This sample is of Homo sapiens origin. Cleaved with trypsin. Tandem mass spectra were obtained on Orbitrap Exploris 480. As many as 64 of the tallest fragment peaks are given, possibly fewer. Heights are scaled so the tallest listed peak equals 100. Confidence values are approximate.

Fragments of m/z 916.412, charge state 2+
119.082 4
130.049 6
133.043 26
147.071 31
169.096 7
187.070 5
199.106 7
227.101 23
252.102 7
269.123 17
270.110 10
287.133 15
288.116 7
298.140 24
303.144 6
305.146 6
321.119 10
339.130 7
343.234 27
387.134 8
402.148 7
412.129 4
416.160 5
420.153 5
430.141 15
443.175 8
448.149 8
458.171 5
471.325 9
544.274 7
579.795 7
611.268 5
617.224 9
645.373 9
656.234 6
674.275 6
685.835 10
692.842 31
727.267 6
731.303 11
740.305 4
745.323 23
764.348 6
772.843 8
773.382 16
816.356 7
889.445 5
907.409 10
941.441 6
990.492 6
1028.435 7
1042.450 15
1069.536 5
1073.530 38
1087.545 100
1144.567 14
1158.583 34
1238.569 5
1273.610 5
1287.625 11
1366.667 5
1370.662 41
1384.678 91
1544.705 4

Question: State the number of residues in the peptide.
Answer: Peptide length = 16 residues.

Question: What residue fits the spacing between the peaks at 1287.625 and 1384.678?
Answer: The spacing comes out at 97.053. That corresponds to proline (P), residue mass 97.053.

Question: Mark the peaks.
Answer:
1087.55,y9
1384.68,y12
1158.58,y10
692.84,y12^2
343.23,y3
133.04,Imm-C(cam)
298.14,internal PEA
227.10,internal PE
745.32,internal PTDEC[Propionamide]K
430.14,b4-H2O
1287.63,y11
270.11,b3-H2O
907.41,prec-H2O^2
645.37,y5
617.22,internal PTDEC[Propionamide]
471.33,y4
443.18,internal PTDE
448.15,b4
387.13,internal C[Carbamidomethyl]PE
288.12,b3
169.10,internal AP
199.11,internal PT
544.27,y9^2
579.80,y10^2
656.23,b6-H2O
727.27,b7-H2O
764.35,y13-NH3^2
990.49,y8
420.15,a4
1069.54,y9-H2O
416.16,internal GTC[Carbamidomethyl]P
458.17,internal C[Carbamidomethyl]PEA
1366.67,y12-H2O
187.07,b2
611.27,internal PEAPTD
889.45,y7
1544.71,y13

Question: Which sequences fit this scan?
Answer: EGTC[Carbamidomethyl]PEAPTDEC[Propionamide]KPVK
Confidence: 0.90

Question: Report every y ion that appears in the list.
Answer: y3, y4, y5, y7, y8, y9, y10, y11, y12 and y13.